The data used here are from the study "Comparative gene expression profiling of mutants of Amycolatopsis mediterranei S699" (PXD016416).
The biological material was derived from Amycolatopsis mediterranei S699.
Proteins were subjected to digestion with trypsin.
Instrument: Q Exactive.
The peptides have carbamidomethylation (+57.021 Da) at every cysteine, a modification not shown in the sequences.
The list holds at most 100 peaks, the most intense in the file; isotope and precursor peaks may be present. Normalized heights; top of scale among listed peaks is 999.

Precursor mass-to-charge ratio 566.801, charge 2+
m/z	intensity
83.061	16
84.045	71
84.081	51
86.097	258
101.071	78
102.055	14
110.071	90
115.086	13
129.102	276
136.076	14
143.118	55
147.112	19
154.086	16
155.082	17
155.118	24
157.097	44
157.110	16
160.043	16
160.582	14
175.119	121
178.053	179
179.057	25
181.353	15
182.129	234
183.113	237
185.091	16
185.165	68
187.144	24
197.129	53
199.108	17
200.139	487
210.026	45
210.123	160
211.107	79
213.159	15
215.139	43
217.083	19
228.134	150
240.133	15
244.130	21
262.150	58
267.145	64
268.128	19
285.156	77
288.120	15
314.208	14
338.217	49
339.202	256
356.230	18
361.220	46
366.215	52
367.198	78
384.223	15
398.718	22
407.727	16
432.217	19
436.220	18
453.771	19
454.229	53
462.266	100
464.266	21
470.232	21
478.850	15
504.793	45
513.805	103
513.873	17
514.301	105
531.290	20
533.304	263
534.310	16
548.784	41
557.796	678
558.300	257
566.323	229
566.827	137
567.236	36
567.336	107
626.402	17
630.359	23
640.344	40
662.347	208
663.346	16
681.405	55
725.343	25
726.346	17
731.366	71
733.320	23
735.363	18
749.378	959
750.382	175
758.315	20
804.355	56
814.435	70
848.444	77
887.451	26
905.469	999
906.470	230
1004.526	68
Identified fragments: immonium E-H2O (84.045), a1 (101.071), immonium E (102.055), internal-VG-CO (129.102), internal-VG (157.097), y1-H2O (157.110), y1 (175.119), a2 (200.139), b2-H2O (210.123), b2-NH3 (211.107), internal-SE (217.083), b2 (228.134), internal-GVS (244.130), y2 (262.150), b3-H2O (267.145), b3-NH3 (268.128), b3 (285.156), internal-SEA (288.120), a4 (356.230), y3 (361.220), b4-H2O (366.215), b4-NH3 (367.198), b4 (384.223), b5-NH3 (454.229), y4 (462.266), y5 (533.304), y5 isotope (534.310), precursor-H2O(2+) (557.796), precursor-H2O(2+) isotope (558.300), y6 (662.347), y6 isotope (663.346), y7-H2O (731.366), y7 (749.378), y7 isotope (750.382), y8 (848.444), y9-H2O (887.451), y9 (905.469), y9 isotope (906.470)
Putative IDs:
1) QVGVSEATVSR, 0.99
Monoisotopic mass: 1131.5884 Da; Cleavages seen: 9 of 10; Protein: LacI family transcriptional regulator (RAM_35485, A0A9R0UCA9); Residues: 11-21; Stretches of unproven order: Q1-V2